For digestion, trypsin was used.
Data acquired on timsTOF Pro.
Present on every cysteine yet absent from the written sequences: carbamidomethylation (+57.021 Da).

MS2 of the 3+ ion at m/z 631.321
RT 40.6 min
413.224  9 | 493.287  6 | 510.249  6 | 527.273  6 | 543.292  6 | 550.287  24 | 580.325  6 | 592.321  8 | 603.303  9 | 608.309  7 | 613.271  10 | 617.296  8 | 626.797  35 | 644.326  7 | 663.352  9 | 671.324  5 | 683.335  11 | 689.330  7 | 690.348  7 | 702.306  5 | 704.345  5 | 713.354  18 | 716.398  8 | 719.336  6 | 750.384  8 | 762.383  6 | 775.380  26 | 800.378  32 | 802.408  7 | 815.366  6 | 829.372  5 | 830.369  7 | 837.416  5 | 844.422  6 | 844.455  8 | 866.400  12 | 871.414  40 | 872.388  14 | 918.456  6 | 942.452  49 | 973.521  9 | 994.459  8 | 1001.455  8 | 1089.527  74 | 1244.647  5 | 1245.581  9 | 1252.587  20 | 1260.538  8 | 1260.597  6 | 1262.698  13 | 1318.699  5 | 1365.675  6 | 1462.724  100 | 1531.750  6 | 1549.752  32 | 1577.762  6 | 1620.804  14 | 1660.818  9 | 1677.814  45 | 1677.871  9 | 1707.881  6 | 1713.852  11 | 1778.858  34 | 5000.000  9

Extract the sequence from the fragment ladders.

Converting the precursor at m/z 631.321 (3+) to neutral mass gives 1890.941 Da.

We read the y series from the C-terminus, starting from water plus a proton (19.018):
y(n) 413.224: +394.206 = a gap, not read here
y(n) 550.287: +137.063 = H
y(n) 713.354: +163.067 = Y
y(n) 800.378: +87.024 = S
y(n) 871.414: +71.036 = A
y(n) 942.452: +71.038 = A
y(n) 1089.527: +147.075 = F
y(n) 1252.587: +163.060 = Y
y(n) 1365.675: +113.088 = L/I
y(n) 1462.724: +97.049 = P
y(n) 1549.752: +87.028 = S
y(n) 1620.804: +71.052 = A
y(n) 1677.814: +57.010 = G
y(n) 1778.858: +101.044 = T
Beyond the last y ion, up to the whole peptide (MH+): 113.09 = L/I

Putting the steps together: LTGASPLYFAASYH<gap 394.206>. This is not a full sequence. L = Leu or Ile.

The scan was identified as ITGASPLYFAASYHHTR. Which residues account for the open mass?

The gap of 394.206 is HTR, calculated 394.208.
Whole peptide: calculated 1890.938 Da, measured 1890.941.

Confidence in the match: confident, 99%
Marked peaks: 1462.724 is y12, 1089.527 is y9, 942.452 is y8, 1677.814 is y15, 871.414 is y7, 626.797 is y10++, 1778.858 is y16, 1549.752 is y13, 800.378 is y6, 775.380 is y13++, 550.287 is y4, 1252.587 is y10, 713.354 is y5, 1620.804 is y14, 683.335 is y11++, 663.352 is internal PLYFAA, 413.224 is y3, 527.273 is b6, 1365.675 is y11, 1531.750 is y13-H2O